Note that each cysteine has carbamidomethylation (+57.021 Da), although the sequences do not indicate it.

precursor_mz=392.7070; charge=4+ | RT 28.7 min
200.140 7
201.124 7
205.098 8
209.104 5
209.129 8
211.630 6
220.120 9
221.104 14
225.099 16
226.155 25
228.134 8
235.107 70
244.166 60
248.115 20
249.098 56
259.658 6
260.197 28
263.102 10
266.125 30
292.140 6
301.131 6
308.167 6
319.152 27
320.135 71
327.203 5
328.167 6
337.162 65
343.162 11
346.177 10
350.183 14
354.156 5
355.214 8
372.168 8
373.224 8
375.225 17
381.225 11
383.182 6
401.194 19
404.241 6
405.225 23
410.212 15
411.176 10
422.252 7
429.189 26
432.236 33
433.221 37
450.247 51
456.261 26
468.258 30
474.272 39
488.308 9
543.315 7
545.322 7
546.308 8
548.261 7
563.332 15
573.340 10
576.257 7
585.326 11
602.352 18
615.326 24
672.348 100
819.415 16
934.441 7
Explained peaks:
  244.17 y2
  381.23 y3
  468.26 y4
  615.33 y5
  308.17 y5++
  672.35 y6
  819.42 y7
  410.21 y7++
  934.44 y8
  266.13 b2
  337.16 b3
  450.25 b4
  563.33 b5
  226.16 y2-H2O
  328.17 y6-NH3++
  248.12 b2-H2O
  249.10 b2-NH3
  319.15 b3-H2O
  320.14 b3-NH3
  432.24 b4-H2O
  433.22 b4-NH3
  545.32 b5-H2O
  546.31 b5-NH3
  422.25 a4
  205.10 FG internal
  209.10 HA internal
  225.10 SH internal
  235.11 FS internal
  263.10 DF internal
  354.16 FSH-H2O internal
  372.17 FSH internal
  429.19 GFSH internal
Assignment: QHALIADFGFSHPK, 99%
Formula: C73H106N20O19; Share of listed intensity explained: 70%; Bonds covered: 11 of 13; Order not fixed by the main ion series: Q1-H2, P13-K14

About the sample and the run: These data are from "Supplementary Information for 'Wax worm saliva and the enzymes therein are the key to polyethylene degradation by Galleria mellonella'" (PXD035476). Source organism: Galleria mellonella. Sample conditions: material: saliva; time: larva; medium: beeswax. The digest was prepared with trypsin. Tandem mass spectra were obtained on Q Exactive HF.